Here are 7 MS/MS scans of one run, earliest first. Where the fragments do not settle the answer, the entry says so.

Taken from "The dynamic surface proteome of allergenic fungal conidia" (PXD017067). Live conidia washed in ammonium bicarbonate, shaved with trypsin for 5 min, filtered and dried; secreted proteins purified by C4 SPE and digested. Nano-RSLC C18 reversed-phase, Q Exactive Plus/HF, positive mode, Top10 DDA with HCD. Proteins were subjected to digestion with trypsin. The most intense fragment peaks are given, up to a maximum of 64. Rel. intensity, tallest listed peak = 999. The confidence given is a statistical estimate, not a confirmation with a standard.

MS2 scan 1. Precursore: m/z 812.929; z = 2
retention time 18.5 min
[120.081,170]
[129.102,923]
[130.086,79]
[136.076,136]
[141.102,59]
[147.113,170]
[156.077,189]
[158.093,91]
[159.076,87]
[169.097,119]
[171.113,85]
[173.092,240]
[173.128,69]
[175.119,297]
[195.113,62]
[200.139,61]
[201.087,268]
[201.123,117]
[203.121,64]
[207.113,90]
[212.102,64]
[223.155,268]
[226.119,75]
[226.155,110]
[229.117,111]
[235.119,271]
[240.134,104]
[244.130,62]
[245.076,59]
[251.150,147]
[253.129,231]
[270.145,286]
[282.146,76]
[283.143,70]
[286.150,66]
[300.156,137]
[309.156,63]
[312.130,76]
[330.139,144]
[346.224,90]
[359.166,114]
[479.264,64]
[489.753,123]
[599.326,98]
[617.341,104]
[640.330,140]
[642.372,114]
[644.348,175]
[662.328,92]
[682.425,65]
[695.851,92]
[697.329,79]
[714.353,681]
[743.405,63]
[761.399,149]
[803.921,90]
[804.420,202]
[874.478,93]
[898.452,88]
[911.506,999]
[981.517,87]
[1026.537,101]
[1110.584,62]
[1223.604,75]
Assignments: [(175.119, "y1+"), (644.348, "y8+"), (743.405, "y9+"), (911.506, "y11+"), (1026.537, "y12+"), (330.139, "b5+"), (599.326, "b7+"), (714.353, "b8+"), (981.517, "b11+"), (1223.604, "b15+"), (158.093, "y1-NH3+"), (286.150, "y3-NH3+"), (312.130, "b5-H2O+"), (697.329, "b8-NH3+"), (803.921, "p-H2O++"), (804.420, "p-NH3++")]
Candidates, best first:
1) SGGGAIRDPAVGAGGVAGR	strong
Bonds covered: 7 of 18
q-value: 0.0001
Protein match: Uncharacterized protein (AA0117_g7294, A0A177DGM9)

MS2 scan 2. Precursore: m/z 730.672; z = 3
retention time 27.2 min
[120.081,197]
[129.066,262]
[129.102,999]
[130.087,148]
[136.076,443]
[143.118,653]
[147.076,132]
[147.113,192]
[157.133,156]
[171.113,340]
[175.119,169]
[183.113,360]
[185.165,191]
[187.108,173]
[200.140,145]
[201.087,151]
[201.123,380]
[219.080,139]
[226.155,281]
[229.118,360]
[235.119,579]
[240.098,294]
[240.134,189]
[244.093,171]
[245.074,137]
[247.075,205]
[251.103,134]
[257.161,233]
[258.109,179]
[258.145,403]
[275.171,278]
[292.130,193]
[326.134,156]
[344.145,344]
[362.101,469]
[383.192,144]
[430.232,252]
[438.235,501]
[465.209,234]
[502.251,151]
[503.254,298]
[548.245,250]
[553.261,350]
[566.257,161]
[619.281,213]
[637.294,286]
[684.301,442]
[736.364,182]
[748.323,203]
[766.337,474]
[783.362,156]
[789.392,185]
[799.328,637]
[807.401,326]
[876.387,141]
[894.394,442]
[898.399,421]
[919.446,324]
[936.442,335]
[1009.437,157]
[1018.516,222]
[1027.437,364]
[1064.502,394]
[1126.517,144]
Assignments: [(147.113, "y1+"), (275.171, "y2+"), (438.235, "y3+"), (553.261, "y4+"), (684.301, "y5+"), (799.328, "y6+"), (898.399, "y7+"), (1027.437, "y8+"), (1126.517, "y9+"), (171.113, "b2+"), (736.364, "b7+"), (807.401, "b8+"), (936.442, "b9+"), (1064.502, "b10+"), (129.102, "y1-H2O+"), (130.087, "y1-NH3+"), (257.161, "y2-H2O+"), (258.145, "y2-NH3+"), (1009.437, "y8-H2O+"), (789.392, "b8-H2O+"), (143.118, "a2+"), (326.134, "int EVD-H2O"), (344.145, "int EVD"), (362.101, "int DMD"), (465.209, "int PHTE"), (566.257, "int PHTET"), (637.294, "int PHTETA"), (136.076, "immonium Y")]
Candidates, best first:
1) AVPHTETAEQVEVDMDYQK	very strong
Bonds covered: 13 of 18
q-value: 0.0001

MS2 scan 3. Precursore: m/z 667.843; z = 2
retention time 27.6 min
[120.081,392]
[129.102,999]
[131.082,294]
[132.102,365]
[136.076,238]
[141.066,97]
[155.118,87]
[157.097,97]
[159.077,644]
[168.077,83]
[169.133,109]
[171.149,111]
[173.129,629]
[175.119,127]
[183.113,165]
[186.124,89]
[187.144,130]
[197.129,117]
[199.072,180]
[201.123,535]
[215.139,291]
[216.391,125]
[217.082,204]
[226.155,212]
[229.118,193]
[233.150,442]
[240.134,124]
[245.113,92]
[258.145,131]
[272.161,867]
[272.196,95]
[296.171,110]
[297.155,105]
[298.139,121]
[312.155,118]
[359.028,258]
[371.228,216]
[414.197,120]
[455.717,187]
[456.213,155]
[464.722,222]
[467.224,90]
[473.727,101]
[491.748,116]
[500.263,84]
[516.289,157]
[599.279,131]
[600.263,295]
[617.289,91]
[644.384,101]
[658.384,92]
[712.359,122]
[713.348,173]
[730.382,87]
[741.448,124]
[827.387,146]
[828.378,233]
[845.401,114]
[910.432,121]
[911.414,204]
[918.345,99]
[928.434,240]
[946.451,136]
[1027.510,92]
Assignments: [(132.102, "y1+"), (233.150, "y2+"), (617.289, "b6+"), (845.401, "b8+"), (946.451, "b9+"), (473.727, "b9++"), (215.139, "y2-H2O+"), (272.161, "y3-H2O+"), (371.228, "y4-H2O+"), (168.077, "b2-H2O+"), (296.171, "b3-H2O+"), (297.155, "b3-NH3+"), (599.279, "b6-H2O+"), (600.263, "b6-NH3+"), (712.359, "b7-H2O+"), (713.348, "b7-NH3+"), (827.387, "b8-H2O+"), (828.378, "b8-NH3+"), (414.197, "b8-H2O++"), (928.434, "b9-H2O+"), (464.722, "b9-H2O++"), (1027.510, "b10-H2O+"), (240.134, "int TVG-H2O"), (258.145, "int TVG")]
Candidates, best first:
1) QGKSTDLDTVGTL	very strong
Bonds covered: 5 of 12
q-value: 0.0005

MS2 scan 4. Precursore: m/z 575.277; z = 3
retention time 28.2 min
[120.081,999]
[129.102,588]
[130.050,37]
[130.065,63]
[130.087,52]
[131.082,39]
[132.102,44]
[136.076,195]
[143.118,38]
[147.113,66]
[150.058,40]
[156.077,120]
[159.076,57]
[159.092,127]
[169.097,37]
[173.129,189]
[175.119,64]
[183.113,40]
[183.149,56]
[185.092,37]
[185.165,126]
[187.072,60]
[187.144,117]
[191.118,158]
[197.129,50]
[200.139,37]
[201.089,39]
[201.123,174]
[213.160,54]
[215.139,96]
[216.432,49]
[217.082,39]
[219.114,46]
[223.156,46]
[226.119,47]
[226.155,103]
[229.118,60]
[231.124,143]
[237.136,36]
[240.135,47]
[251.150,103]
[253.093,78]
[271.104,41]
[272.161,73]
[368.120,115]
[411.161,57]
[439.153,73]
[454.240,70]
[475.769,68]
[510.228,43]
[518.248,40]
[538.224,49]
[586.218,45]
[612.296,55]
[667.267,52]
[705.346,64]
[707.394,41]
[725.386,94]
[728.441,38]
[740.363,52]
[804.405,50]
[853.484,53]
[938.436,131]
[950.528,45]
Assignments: [(454.240, "y4+"), (219.114, "b2+"), (586.218, "b5+"), (187.072, "y2-NH3+"), (707.394, "y7-NH3+"), (191.118, "a2+"), (368.120, "int DDH"), (120.081, "immonium F"), (159.092, "immonium W")]
Candidates, best first:
1) FADDHVEWAAKHLNA	very weak

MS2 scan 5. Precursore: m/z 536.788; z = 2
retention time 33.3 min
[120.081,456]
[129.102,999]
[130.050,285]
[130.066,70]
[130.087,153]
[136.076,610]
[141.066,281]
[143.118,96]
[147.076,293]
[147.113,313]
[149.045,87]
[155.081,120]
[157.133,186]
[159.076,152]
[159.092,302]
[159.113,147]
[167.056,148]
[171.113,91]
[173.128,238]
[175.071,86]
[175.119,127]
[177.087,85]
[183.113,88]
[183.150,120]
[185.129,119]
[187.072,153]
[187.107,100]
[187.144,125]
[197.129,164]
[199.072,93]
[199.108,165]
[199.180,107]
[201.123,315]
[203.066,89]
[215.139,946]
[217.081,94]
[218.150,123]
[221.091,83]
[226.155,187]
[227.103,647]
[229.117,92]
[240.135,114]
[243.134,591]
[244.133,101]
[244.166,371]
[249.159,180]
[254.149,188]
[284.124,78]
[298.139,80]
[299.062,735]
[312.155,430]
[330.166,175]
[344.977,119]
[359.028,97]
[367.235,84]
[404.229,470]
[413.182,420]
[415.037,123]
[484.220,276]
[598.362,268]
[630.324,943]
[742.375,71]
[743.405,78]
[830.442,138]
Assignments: [(147.113, "y1+"), (218.150, "y2+"), (404.229, "y3+"), (630.324, "y5+"), (743.405, "y6+"), (830.442, "y7+"), (243.134, "b2+"), (330.166, "b3+"), (129.102, "y1-H2O+"), (130.087, "y1-NH3+"), (201.123, "y2-NH3+"), (312.155, "b3-H2O+"), (215.139, "a2+"), (413.182, "int PEW"), (484.220, "int PEWA"), (159.092, "immonium W")]
Candidates, best first:
1) LESIPEWAK	very strong
Bonds covered: 6 of 8
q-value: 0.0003
Protein match: UDP-N-acetylglucosamine diphosphorylase (AA0117_g11974, A0A177D7D6)

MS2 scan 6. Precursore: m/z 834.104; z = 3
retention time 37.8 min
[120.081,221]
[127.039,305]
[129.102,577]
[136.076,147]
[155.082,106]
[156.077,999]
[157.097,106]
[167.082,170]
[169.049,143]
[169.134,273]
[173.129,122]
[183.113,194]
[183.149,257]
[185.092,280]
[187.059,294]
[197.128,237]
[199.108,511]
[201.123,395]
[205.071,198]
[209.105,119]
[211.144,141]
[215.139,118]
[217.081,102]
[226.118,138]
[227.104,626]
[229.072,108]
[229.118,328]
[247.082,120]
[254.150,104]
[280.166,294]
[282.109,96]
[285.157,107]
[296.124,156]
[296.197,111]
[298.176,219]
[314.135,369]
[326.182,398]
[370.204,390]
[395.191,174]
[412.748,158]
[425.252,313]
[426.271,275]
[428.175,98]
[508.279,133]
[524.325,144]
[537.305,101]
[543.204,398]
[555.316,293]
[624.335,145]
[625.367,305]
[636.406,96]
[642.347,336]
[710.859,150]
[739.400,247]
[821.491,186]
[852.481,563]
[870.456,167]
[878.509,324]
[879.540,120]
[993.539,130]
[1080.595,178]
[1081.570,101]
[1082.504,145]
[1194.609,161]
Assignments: [(156.077, "y1+"), (326.182, "y3+"), (425.252, "y4+"), (524.325, "y5+"), (625.367, "y6+"), (821.491, "y8+"), (878.509, "y9+"), (993.539, "y10+"), (1194.609, "y12+"), (710.859, "y14++"), (229.118, "b2+"), (870.456, "b8+"), (1080.595, "b10+"), (209.105, "y2-H2O+"), (395.191, "b4-H2O+"), (508.279, "b5-H2O+"), (201.123, "a2+"), (298.176, "a3+"), (254.150, "int GPV"), (296.124, "int SEP-H2O"), (314.135, "int SEP"), (426.271, "int PSIK"), (428.175, "int PESN"), (543.204, "int PESND"), (642.347, "int PSIKSE")]
Candidates, best first:
1) IDPSIKSEPIPESNDGPVTVVVAH	very strong
Bonds covered: 12 of 23
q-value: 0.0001

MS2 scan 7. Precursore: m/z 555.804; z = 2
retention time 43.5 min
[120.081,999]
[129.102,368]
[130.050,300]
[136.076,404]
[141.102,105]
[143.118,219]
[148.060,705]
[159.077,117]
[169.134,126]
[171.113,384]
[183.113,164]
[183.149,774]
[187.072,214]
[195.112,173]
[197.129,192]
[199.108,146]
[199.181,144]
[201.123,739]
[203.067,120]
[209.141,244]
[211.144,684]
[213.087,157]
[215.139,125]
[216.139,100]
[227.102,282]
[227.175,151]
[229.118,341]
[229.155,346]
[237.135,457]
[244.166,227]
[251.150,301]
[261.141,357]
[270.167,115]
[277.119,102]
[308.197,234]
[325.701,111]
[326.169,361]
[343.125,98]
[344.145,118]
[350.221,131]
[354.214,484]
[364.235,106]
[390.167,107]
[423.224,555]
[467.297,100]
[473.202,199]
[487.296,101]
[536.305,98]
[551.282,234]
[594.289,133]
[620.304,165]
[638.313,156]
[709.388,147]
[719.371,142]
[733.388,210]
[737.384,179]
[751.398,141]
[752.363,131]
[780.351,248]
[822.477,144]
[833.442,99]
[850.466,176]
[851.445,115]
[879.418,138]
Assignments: [(148.060, "y1+"), (261.141, "y2+"), (211.144, "b2+"), (308.197, "b3+"), (536.305, "b5+"), (751.398, "b7+"), (850.466, "b8+"), (130.050, "y1-H2O+"), (733.388, "b7-H2O+"), (833.442, "b8-NH3+"), (183.149, "a2+"), (822.477, "a8+"), (326.169, "int PLD"), (423.224, "int PPLD"), (551.282, "int PPLDQ"), (638.313, "int PPLDQS")]
Candidates, best first:
1) LPPLDQSVIE	very strong
Bonds covered: 6 of 9
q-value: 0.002